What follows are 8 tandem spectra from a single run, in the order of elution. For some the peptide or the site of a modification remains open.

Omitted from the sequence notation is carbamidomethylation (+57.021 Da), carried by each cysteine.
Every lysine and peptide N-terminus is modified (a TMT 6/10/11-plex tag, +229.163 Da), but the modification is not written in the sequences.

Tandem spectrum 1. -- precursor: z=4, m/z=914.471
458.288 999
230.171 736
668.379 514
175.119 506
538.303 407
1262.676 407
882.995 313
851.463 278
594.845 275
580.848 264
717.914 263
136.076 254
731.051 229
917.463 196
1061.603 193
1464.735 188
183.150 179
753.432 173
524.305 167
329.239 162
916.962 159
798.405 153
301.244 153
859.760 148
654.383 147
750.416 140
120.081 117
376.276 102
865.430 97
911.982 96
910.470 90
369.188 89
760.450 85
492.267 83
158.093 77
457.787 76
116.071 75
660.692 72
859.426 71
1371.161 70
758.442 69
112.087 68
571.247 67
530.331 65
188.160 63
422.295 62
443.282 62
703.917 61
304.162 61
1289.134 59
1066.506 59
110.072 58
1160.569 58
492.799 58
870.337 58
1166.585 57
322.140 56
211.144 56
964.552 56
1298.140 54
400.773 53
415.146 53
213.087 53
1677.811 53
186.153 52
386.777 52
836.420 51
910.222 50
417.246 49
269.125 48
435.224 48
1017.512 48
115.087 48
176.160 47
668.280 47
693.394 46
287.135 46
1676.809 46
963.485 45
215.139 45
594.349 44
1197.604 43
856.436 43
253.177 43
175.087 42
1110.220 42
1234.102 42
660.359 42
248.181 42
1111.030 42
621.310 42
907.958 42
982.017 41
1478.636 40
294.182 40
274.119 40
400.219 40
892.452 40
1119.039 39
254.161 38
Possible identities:
#1 VNKDCIFVAW[Oxidation]DRPDSDGGSPITGYLIER (0.75)
#2 none of these (0.25)
Matched peaks: imm. R-NH3 (112.087), imm. F (120.081), imm. Y (136.076), y1-NH3 (158.093), y1 (175.119), int PI-CO (183.150), int PI (211.144), int PD (213.087), int IT (215.139), cleaved tag (230.171), int RP (254.161), int AW[Oxidation] (274.119), y2-NH3 (287.135), a1 (301.244), y2 (304.162), int TGY (322.140), b1 (329.239), int DRP (369.188), y3-NH3 (400.219), b3²⁺ (400.773), int PDSD (415.146), y3 (417.246), int ITGY (435.224), b2 (443.282), b4²⁺ (458.288), y4 (530.331), b5²⁺ (538.303), b6²⁺ (594.845), b12³⁺ (660.359), b12³⁺ isotope (660.692), b7²⁺ (668.379), y5 (693.394), b8²⁺ (717.914), b14³⁺ (731.051), y6 (750.416), b9²⁺ (753.432), b16³⁺ (798.405), b18³⁺ (836.420), y7 (851.463), b19³⁺ (865.430), y17-H2O²⁺ (907.958), parent-NH3⁴⁺ (910.222), parent-NH3⁴⁺ isotope (910.470), b11²⁺ (911.982), y17²⁺ (916.962), y17²⁺ isotope (917.463), y8 (964.552), y9 (1061.603), y19-H2O²⁺ (1066.506), y20²⁺ (1111.030), y21²⁺ (1160.569), y22²⁺ (1234.102), y12 (1262.676), b19-NH3²⁺ (1289.134), y14 (1464.735), y16 (1676.809), y16 isotope (1677.811)

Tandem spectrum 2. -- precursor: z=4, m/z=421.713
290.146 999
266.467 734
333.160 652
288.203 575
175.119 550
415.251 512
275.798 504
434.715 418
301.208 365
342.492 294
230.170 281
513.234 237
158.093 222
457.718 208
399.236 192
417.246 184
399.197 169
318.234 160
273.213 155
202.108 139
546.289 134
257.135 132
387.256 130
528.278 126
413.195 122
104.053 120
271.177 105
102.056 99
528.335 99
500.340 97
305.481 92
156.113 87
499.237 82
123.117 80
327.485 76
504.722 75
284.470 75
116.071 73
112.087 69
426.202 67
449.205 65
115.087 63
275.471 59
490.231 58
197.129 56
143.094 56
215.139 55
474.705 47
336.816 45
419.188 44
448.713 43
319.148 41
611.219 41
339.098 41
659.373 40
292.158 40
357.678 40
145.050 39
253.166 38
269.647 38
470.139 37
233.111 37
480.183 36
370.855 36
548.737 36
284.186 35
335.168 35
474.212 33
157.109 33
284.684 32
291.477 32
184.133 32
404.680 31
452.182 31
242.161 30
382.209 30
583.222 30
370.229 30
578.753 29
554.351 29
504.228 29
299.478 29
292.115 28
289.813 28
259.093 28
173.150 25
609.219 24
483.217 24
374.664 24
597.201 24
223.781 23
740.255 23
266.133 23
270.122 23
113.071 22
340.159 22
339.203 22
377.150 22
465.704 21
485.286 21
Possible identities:
#1 ANLMQAEIEELR and a calcium ion in place of two protons (+37.947 Da), position not fixed by the fragments (0.90)
Matched peaks: imm. E (102.056), imm. M (104.053), imm. R-NH3 (112.087), y1-H2O (157.109), y1-NH3 (158.093), y1 (175.119), cleaved tag (230.170), y2-NH3 (271.177), a1 (273.213), y2 (288.203), b1 (301.208), a2 (387.256), y3-H2O (399.236), y6-H2O²⁺ (404.680), b2 (415.251), y3 (417.246), y7²⁺ (449.205), a3 (500.340), y8-H2O²⁺ (504.228), y8-NH3²⁺ (504.722), y8²⁺ (513.234), y4-H2O (528.278), b3 (528.335), y4 (546.289), y9²⁺ (578.753), b4 (659.373)

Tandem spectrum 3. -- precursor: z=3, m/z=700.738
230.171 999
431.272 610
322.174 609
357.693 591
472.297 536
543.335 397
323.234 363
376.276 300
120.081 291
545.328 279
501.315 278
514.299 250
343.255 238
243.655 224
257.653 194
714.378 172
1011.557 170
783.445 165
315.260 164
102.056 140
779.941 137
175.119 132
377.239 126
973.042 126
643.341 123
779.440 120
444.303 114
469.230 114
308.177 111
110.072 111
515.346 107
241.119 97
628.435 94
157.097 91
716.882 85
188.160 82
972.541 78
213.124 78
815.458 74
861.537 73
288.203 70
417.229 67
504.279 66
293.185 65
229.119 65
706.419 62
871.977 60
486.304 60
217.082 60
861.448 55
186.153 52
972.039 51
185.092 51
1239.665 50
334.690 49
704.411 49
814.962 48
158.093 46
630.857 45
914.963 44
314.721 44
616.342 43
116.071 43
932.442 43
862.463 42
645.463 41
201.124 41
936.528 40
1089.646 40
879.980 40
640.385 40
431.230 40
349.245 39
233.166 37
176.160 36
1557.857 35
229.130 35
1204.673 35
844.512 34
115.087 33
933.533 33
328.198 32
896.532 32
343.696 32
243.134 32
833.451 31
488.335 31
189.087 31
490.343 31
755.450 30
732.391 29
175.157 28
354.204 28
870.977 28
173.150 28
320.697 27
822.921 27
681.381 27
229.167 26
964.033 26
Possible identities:
#1 LEAPE[Methyl]LDLDSELRK (0.90)
Matched peaks: imm. E (102.056), cleaved tag (230.171), y3-NH3²⁺ (314.721), a1 (315.260), y3²⁺ (323.234), b1 (343.255), int PE[Methyl]L (354.204), y1 (376.276), y5²⁺ (431.272), a2 (444.303), int PE[Methyl]LD (469.230), b2 (472.297), b3 (543.335), y7²⁺ (545.328), y3-NH3 (628.435), b4 (640.385), y3 (645.463), a5 (755.450), y11²⁺ (779.440), y11²⁺ isotope (779.941), b5 (783.445), y12²⁺ (814.962), y12²⁺ isotope (815.458), y5-NH3 (844.512), y5 (861.537), b6 (896.532), b7 (1011.557), y7 (1089.646), y8 (1204.673), b9 (1239.665), y11 (1557.857)

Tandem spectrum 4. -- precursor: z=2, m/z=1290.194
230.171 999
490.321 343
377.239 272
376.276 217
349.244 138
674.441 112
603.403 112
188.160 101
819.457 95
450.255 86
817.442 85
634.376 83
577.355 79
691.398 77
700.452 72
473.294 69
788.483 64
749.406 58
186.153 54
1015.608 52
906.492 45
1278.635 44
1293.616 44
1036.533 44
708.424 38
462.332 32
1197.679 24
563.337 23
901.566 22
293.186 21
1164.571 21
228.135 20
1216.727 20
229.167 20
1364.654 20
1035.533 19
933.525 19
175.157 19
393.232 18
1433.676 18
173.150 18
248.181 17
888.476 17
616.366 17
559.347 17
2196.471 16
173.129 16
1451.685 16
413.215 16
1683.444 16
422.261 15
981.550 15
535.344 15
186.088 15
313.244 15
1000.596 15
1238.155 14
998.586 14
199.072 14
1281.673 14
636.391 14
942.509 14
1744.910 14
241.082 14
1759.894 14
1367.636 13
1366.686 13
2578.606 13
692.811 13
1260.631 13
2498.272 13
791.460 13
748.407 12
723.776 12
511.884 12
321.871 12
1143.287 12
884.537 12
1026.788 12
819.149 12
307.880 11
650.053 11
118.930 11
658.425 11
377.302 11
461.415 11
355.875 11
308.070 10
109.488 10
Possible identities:
#1 FLSGGQSEEEASINLNAINK (0.99)
Matched peaks: int GQ (186.088), int IN (228.135), cleaved tag (230.171), a1 (349.244), y1 (376.276), b1 (377.239), int NLNA (413.215), a2 (462.332), y2-NH3 (473.294), b2 (490.321), b3-H2O (559.347), b3 (577.355), y3 (603.403), b4-H2O (616.366), b4 (634.376), y4 (674.441), b5 (691.398), y5 (788.483), a6 (791.460), b6 (819.457), y6-NH3 (884.537), b7-H2O (888.476), y6 (901.566), b7 (906.492), y7-NH3 (998.586), y7 (1015.608), b8 (1035.533), y18-H2O²⁺ (1036.533), b9 (1164.571), parent-NH3²⁺ (1281.673), b10 (1293.616), b11 (1364.654), b12-H2O (1433.676), b12 (1451.685)

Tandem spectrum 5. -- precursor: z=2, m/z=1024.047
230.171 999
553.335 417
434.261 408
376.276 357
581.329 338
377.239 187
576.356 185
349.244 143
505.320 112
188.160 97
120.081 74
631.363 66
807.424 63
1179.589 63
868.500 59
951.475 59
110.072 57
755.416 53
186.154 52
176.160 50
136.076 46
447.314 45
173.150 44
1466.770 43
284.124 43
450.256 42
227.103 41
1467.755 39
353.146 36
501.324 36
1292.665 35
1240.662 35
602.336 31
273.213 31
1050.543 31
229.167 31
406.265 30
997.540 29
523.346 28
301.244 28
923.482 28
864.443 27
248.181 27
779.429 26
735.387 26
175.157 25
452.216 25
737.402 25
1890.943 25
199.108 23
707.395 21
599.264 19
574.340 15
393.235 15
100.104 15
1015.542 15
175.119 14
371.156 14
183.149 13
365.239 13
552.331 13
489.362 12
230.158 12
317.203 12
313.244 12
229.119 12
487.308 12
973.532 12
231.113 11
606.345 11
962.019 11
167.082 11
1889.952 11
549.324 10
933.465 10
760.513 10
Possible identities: no peptide assigned

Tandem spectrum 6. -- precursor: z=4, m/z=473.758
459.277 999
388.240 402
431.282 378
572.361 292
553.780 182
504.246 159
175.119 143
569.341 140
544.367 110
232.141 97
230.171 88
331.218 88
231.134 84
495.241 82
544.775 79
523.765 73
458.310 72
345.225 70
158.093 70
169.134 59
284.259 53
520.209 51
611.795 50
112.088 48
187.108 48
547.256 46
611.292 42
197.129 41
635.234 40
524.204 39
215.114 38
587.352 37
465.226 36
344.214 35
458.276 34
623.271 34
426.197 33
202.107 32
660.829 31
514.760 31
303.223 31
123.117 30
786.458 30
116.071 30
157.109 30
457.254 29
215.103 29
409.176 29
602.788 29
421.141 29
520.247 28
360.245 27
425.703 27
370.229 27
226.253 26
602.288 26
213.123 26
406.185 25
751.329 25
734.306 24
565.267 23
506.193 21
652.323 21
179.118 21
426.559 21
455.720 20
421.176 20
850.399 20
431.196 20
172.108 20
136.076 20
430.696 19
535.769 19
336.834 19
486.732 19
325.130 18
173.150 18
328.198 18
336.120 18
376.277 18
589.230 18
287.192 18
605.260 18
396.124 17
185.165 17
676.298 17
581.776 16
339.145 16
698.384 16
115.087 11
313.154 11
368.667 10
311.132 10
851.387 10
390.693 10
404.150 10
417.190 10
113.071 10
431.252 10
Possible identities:
#1 TGAIVDVPVGEELLGR plus a potassium ion in place of a proton (+37.956 Da), site not determined (0.90)
Matched peaks: imm. R-NH3 (112.088), y1-H2O (157.109), y1-NH3 (158.093), int VP-CO (169.134), y1 (175.119), int VD-CO (187.108), int VP (197.129), int VD (215.103), y2-NH3 (215.114), cleaved tag (230.171), y2 (232.141), a1 (303.223), y3-NH3 (328.198), b1 (331.218), y3 (345.225), a2 (360.245), b2-H2O (370.229), b2 (388.240), y7²⁺ (406.185), a3 (431.282), y8²⁺ (455.720), y4 (458.310), b3 (459.277), y9-H2O²⁺ (495.241), y9²⁺ (504.246), a4 (544.367), y10-H2O²⁺ (544.775), y10²⁺ (553.780), y5-H2O (569.341), b4 (572.361), y5 (587.352), y11-H2O²⁺ (602.288), y11-NH3²⁺ (602.788), y11²⁺ (611.292), y11²⁺ isotope (611.795), y12-NH3²⁺ (652.323), y12²⁺ (660.829), b6 (786.458)

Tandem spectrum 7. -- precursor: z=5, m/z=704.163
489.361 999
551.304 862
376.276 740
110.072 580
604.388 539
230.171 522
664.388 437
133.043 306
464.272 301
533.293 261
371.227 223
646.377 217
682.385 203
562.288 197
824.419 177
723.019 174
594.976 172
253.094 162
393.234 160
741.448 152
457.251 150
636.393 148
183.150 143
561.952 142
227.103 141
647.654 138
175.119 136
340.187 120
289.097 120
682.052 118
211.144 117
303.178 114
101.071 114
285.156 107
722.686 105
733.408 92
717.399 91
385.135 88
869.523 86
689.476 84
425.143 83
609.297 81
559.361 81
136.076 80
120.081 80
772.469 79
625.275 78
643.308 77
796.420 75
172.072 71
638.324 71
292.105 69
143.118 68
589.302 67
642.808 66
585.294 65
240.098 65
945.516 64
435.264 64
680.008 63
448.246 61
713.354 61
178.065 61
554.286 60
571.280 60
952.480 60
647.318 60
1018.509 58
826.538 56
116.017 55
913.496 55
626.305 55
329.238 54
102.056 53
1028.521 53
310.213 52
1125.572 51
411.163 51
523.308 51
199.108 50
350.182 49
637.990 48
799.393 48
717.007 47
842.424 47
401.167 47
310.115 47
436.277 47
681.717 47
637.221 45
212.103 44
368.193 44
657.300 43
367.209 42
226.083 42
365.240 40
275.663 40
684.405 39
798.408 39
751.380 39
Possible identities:
#1 YASICQQNGIVPIVEPEILPDGDHDLK and a calcium ion in place of two protons (+37.947 Da), position not fixed by the fragments (0.90)
Matched peaks: imm. Q (101.071), imm. E (102.056), imm. H (110.072), imm. C(cam) (133.043), imm. Y (136.076), int NG (172.072), int PI-CO (183.150), int PE-CO (199.108), int PI (211.144), int PE (227.103), cleaved tag (230.171), int DH (253.094), int NGI (285.156), int CQ (289.097), int GDH (310.115), int IVP (310.213), int PEI (340.187), a1 (365.240), y4²⁺ (371.227), y1 (376.276), int PDGD (385.135), b1 (393.234), int DGDH (425.143), a2 (436.277), y6-H2O²⁺ (448.246), y6²⁺ (457.251), b2 (464.272), y2 (489.361), a3 (523.308), b3-H2O (533.293), b3 (551.304), y8-H2O²⁺ (554.286), y3 (604.388), a4 (636.393), int PDGDHD (637.221), b4-H2O (646.377), b4 (664.388), y4 (741.448), a5 (796.420), b5 (824.419), y6 (913.496), b6 (952.480), y25³⁺ (1018.509), y7 (1028.521), y8 (1125.572)

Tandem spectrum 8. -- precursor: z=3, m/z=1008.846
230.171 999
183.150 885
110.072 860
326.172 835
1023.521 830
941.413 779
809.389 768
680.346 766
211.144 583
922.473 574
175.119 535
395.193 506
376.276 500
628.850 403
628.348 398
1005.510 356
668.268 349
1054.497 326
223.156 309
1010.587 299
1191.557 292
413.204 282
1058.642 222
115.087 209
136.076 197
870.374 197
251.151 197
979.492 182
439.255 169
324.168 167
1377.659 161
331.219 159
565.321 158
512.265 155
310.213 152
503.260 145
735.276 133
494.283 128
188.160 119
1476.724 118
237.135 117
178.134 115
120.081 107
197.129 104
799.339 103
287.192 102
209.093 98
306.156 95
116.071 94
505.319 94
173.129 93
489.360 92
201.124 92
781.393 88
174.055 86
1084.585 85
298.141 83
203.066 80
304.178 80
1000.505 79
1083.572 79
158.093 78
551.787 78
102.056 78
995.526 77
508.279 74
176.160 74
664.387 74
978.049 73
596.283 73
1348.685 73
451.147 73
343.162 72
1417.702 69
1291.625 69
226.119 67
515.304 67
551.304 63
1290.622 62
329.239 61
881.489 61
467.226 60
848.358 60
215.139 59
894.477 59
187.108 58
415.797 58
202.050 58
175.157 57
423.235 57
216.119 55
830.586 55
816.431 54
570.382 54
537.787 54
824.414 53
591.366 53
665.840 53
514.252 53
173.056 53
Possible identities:
#1 TYADELTPIDSIVSVHIAANW[Dioxidation]YER (0.90)
Matched peaks: imm. E (102.056), imm. H (110.072), imm. Y (136.076), y1-NH3 (158.093), int SI-CO (173.129), y1 (175.119), int PI-CO (183.150), int VS (187.108), int LT-H2O (197.129), int SI (201.124), int DS (203.066), int PI (211.144), int LT (215.139), int HI-CO (223.156), cleaved tag (230.171), int VH (237.135), int HI (251.151), int SVH-H2O (306.156), int SVH (324.168), int PID (326.172), b1 (331.219), int PIDS (413.204), int VSVH (423.235), y3 (467.226), b2 (494.283), b3 (565.321), y9²⁺ (596.283), y4-NH3 (668.268), b4 (680.346), a5 (781.393), y5 (799.339), b5 (809.389), y6 (870.374), a6 (894.477), b6 (922.473), y7 (941.413), a7 (995.526), b7-H2O (1005.510), b7 (1023.521), y8 (1054.497), y9 (1191.557), y10 (1290.622), y10 isotope (1291.625), b10 (1348.685), y11 (1377.659), b11-H2O (1417.702), y12 (1476.724)

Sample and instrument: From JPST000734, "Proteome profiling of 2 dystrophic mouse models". Biological source: Mus musculus. The proteins had been digested by trypsin. Instrument: Q Exactive, HCD.